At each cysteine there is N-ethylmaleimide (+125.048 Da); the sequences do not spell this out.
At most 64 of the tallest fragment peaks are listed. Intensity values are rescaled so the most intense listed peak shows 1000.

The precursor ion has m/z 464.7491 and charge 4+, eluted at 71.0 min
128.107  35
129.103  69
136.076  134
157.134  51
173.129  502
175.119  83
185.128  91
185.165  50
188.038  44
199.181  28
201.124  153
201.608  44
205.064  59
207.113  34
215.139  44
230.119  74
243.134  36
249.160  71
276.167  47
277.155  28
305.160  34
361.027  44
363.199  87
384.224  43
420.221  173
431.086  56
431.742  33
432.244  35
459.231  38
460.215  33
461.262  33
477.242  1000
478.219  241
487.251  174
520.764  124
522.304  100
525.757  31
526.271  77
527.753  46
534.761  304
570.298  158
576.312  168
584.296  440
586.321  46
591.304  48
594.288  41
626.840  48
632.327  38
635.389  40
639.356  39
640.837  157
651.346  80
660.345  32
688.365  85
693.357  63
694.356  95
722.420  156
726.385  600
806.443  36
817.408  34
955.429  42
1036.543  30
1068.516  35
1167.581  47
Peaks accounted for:
y1	175.119
y2	276.167
y3	363.199
y4	420.221
y5	477.242
y6	576.312
b8	955.429
b8²⁺	478.219
b9	1068.516
b9²⁺	534.761
b10	1167.581
b10²⁺	584.296
b11²⁺	640.837
y4-H2O²⁺	201.608
y5-H2O	459.231
y5-NH3	460.215
y5-H2O²⁺	230.119
b9-H2O²⁺	525.757
b11-NH3²⁺	632.327
Top candidate: MDKSQIHDIVLVGGSTR
Conf.: confident
Lower-ranked matches: nothing close
Formula: C78H134N24O26S | Calculated monoisotopic mass: 1854.9622 Da | Intensity explained: 44% | Bond coverage: 9 of 16 | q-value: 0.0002 | Protein's organism: Drosophila melanogaster | Observed mass: 1854.967 Da

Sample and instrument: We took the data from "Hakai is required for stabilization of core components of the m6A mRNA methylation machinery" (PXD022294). The specimen is from Drosophila melanogaster. Digestion was done with trypsin. The peptide ions were fragmented by HCD; the mass spectrometer was Q Exactive Plus.